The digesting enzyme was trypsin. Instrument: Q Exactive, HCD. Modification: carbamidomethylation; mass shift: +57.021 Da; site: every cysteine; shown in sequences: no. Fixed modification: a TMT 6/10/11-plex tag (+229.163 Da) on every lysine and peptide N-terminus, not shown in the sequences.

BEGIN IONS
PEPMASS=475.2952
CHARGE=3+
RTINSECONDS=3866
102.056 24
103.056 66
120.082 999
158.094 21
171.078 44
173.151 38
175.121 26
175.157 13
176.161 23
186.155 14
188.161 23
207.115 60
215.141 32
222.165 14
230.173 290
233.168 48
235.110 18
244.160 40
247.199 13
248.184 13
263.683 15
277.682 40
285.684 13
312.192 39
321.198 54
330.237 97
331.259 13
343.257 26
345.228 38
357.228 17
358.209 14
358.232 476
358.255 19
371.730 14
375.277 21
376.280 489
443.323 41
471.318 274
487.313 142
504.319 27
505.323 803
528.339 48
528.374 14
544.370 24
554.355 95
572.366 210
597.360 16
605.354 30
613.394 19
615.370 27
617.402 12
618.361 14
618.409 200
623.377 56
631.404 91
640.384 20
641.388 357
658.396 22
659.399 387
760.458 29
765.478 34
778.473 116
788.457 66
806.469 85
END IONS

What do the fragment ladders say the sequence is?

Precursor m/z 475.2952, charge 3+, neutral mass 1422.864 Da.

Starting from water plus a proton (19.018), the y series reads from the C-terminus:
y1 376.280: +357.262 = K(+229.16)
y2 505.323: +129.043 = E
y3 618.409: +113.086 = L/I
y4 765.478: +147.069 = F
Mass difference, last y ion to MH+: 658.39 = an unresolved gap

In the b series, reading runs from the N-terminus and begins at a proton (1.007):
b1 358.232: +357.225 = Q with the terminal +229.16
b2 471.318: +113.086 = L/I
b3 572.366: +101.048 = T
b4 659.399: +87.033 = S
b5 806.469: +147.070 = F
Last b ion to whole peptide (MH+, less water): 599.39 = an unresolved gap

Peptide match QLTSFIEK; calc. mass 1422.849 Da. Caveat: nothing in these steps tells L from I.

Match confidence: secure
Fragment matches:
376.280,y1
505.323,y2
618.409,y3
765.478,y4
358.232,b1
471.318,b2
572.366,b3
659.399,b4
806.469,b5
487.313,y2-H2O
244.160,y2-H2O 2+
554.355,b3-H2O
641.388,b4-H2O
788.457,b5-H2O
330.237,a1
443.323,a2
544.370,a3
631.404,a4
778.473,a5
207.115,int(SF-CO)
215.141,int(LT)
235.110,int(SF)
102.056,imm(E)
120.082,imm(F)
230.173,intact tag